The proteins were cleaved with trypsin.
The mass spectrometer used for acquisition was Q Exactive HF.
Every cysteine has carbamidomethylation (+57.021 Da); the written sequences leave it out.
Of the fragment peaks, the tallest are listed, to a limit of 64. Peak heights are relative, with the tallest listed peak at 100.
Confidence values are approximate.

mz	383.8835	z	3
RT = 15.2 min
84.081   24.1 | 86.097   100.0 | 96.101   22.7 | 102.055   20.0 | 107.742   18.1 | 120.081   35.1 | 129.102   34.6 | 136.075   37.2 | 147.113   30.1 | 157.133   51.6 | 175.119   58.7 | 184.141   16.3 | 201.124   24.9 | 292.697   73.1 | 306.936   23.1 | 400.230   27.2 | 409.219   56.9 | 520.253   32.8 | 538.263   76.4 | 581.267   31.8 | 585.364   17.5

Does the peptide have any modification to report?
No, none to report.

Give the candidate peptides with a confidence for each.
KRDIVESFR [98%]

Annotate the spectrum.
84.081 (K-NH3 immonium) | 86.097 (L/I immonium) | 102.055 (E immonium) | 120.081 (F immonium) | 175.119 (y1) | 400.230 (b3) | 409.219 (y3) | 520.253 (y4-H2O) | 538.263 (y4)